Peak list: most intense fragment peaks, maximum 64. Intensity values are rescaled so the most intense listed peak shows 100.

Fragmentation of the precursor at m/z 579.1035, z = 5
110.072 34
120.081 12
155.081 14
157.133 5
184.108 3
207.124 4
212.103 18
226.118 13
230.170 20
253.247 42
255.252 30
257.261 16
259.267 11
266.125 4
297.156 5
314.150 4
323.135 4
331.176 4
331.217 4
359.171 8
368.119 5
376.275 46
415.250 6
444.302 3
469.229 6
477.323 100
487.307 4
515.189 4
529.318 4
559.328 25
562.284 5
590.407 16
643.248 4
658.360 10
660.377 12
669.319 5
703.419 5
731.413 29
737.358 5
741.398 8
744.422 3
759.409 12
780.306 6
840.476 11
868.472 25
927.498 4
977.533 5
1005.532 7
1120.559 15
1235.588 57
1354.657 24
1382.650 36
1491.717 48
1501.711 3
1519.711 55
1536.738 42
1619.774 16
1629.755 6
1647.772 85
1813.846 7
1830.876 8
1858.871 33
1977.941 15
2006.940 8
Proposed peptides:
1) [TMT6plex]-TLDTAHHDDFHQPNFPGAAITK[TMT6plex] - 99%
Modifications: a TMT 6/10/11-plex tag on the N-terminus and a TMT 6/10/11-plex tag on K22 | Calculated mass: 2890.4768 Da | Mass error: +1.5 ppm | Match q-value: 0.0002 | Measured neutral mass: 2890.481 Da
Fragment assignments:
110.072 34 imm. H
120.081 12 imm. F
155.081 14 int(PG)
157.133 5 ?
184.108 3 int(PN-CO)
207.124 4 ?
212.103 18 int(PN)
226.118 13 int(QP)
230.170 20 intact tag
253.247 42 ?
255.252 30 ?
257.261 16 ?
259.267 11 ?
266.125 4 int(HQ)
297.156 5 int(PGAA)
314.150 4 ?
323.135 4 ?
331.176 4 ?
331.217 4 b1+
359.171 8 int(PNF)
368.119 5 int(HDD)
376.275 46 y1+
415.250 6 ?
444.302 3 b2+
469.229 6 ?
477.323 100 y2+
487.307 4 ?
515.189 4 int(HDDF)
529.318 4 ?
559.328 25 b3+
562.284 5 ?
590.407 16 y3+
643.248 4 ?
658.360 10 ?
660.377 12 b4+
669.319 5 b15+++
703.419 5 a5+
731.413 29 b5+
737.358 5 ?
741.398 8 ?
744.422 3 ?
759.409 12 ?
780.306 6 ?
840.476 11 a6+
868.472 25 b6+
927.498 4 ?
977.533 5 a7+
1005.532 7 b7+
1120.559 15 b8+
1235.588 57 b9+
1354.657 24 a10+
1382.650 36 b10+
1491.717 48 a11+
1501.711 3 b11-H2O+
1519.711 55 b11+
1536.738 42 ?
1619.774 16 a12+
1629.755 6 b12-H2O+
1647.772 85 b12+
1813.846 7 ?
1830.876 8 a14+
1858.871 33 b14+
1977.941 15 ?
2006.940 8 ?

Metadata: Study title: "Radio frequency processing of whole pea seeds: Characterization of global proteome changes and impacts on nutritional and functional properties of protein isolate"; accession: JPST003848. Taxon: Lathyrus oleraceus subsp. oleraceus. Sample conditions: material: seed protein isolate. The protein sample was treated with trypsin for digestion. Mass spectrometer used: Q Exactive.